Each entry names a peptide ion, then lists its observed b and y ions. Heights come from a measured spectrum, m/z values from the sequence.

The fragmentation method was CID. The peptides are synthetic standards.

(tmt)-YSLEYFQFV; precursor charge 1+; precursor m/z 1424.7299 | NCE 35
480.266 7.0 <b2>
593.350 9.0 <b3>
722.392 48.0 <b4>
885.456 54.0 <b5>
1032.504 56.0 <y8>
1160.583 100.0 <b7>
1307.651 76.0 <b8>

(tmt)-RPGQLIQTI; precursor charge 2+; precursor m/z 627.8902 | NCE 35
233.150 4.0 <y2>
334.706 4.0 <b4++>
361.208 2.0 <y3>
386.271 15.0 <b1>
391.248 13.0 <b5++>
447.790 25.0 <b6++>
511.819 100.0 <b7++>
540.346 22.0 <b3>
562.343 28.0 <b8++>
668.404 5.0 <b4>
781.488 10.0 <b5>
869.509 13.0 <y8>
894.572 26.0 <b6>
1022.631 15.0 <b7>
1123.678 1.0 <b8>

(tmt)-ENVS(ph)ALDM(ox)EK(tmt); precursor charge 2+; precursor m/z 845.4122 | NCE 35
359.213 23.0 <b1>
376.276 43.0 <y1>
473.256 25.0 <b2>
505.318 12.0 <y2>
559.754 6.0 <y7++>
572.324 33.0 <b3>
609.288 1.0 <y8++>
652.354 100.0 <y3>
666.309 2.0 <y9++>
739.323 3.0 <b4>
767.381 48.0 <y4>
810.360 4.0 <b5>
880.465 17.0 <y5>
923.444 19.0 <b6>
951.502 58.0 <y6>
1038.471 69.0 <b7>
1118.500 15.0 <y7>
1185.506 3.0 <b8>
1217.569 12.0 <y8>
1314.549 16.0 <b9>
1331.612 11.0 <y9>

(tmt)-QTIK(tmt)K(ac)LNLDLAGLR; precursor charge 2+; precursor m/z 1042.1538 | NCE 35
345.224 1.0 <y3>
358.229 8.0 <b1>
416.262 6.0 <y4>
459.276 5.0 <b2>
492.795 2.0 <y9++>
529.346 100.0 <y5>
572.361 9.0 <b3>
644.373 12.0 <y6>
663.929 2.0 <b7++>
720.471 8.0 <b8++>
756.477 10.0 <y11++>
757.457 9.0 <y7>
777.985 44.0 <b9++>
813.019 9.0 <y12++>
834.527 10.0 <b10++>
863.543 18.0 <y13++>
870.045 25.0 <b11++>
871.500 20.0 <y8>
898.556 29.0 <b12++>
929.618 14.0 <b4>
955.098 10.0 <b13++>
984.584 21.0 <y9>
1099.724 13.0 <b5>
1154.689 26.0 <y10>
1212.808 11.0 <b6>
1326.851 15.0 <b7>
1439.935 9.0 <b8>
1511.947 15.0 <y11>
1554.962 93.0 <b9>
1625.031 4.0 <y12>
1668.046 4.0 <b10>
1726.079 12.0 <y13>
1739.083 2.0 <b11>
1796.105 2.0 <b12>
1909.189 10.0 <b13>

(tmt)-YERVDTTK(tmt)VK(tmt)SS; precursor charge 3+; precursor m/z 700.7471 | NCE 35
339.692 3.8 <b3++>
393.234 5.7 <b1>
446.740 43.4 <b5++>
497.264 5.7 <b6++>
503.837 5.7 <y5++>
522.276 11.3 <b2>
547.788 3.8 <b7++>
550.340 7.6 <y3>
554.361 7.6 <y6++>
604.884 100.0 <y7++>
649.408 58.5 <y4>
662.398 11.3 <y8++>
678.377 30.2 <b3>
711.932 11.3 <y9++>
726.417 9.4 <b8++>
775.951 5.7 <b9++>
777.446 3.8 <b4>
789.983 22.6 <y10++>
854.504 3.8 <y11++>
892.473 56.6 <b5>
954.580 11.3 <b10++>
1006.666 1.9 <y5>
1107.714 3.8 <y6>
1208.761 17.0 <y7>

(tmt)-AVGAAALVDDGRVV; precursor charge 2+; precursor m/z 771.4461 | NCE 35
301.207 15.0 <b1>
373.256 2.0 <y3>
400.276 13.0 <b2>
430.277 100.0 <y4>
457.297 10.0 <b3>
472.264 3.0 <y9++>
507.783 1.0 <y10++>
528.334 21.0 <b4>
543.301 3.0 <y11++>
545.304 71.0 <y5>
571.812 6.0 <y12++>
599.371 30.0 <b5>
621.346 4.0 <y13++>
660.331 7.0 <y6>
663.372 34.0 <b12++>
670.409 37.0 <b6>
712.907 54.0 <b13++>
759.400 7.0 <y7>
783.493 25.0 <b7>
872.484 7.0 <y8>
882.561 26.0 <b8>
943.521 9.0 <y9>
997.588 86.0 <b9>
1014.558 10.0 <y10>
1085.595 4.0 <y11>
1112.615 92.0 <b10>
1142.616 17.0 <y12>
1169.636 2.0 <b11>
1241.685 11.0 <y13>